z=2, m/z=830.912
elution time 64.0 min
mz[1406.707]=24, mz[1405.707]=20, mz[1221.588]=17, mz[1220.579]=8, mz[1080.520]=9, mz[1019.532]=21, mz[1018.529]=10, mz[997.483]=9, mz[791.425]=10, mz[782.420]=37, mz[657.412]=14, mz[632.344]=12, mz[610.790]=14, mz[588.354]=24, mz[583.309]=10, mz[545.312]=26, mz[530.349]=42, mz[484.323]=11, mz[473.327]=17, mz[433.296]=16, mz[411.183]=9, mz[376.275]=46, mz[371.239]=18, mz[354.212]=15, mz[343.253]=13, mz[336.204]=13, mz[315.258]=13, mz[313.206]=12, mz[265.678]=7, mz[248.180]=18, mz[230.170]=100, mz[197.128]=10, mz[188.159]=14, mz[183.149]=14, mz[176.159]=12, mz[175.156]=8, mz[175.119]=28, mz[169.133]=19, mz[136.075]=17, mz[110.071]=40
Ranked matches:
#1 [+229.1629]-LSDSYS[+79.9663]NTLPVR (medium)
#2 [+229.1629]-LSDSYSNT[+79.9663]LPVR (very low)
Peak assignments for the first candidate: {"230.170": "whole tag", "175.119": "y1", "545.312": "b3", "371.239": "y3", "136.075": "imm Y", "354.212": "y3-NH3", "343.253": "b1", "315.258": "a1", "632.344": "b4", "484.323": "y4", "1018.529": "y9-H3PO4", "1220.579": "y11-H3PO4"}

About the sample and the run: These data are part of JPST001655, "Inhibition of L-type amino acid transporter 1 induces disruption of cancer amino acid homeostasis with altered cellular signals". The sample was sourced from Homo sapiens. Protein cleavage by trypsin. The instrument was Q Exactive.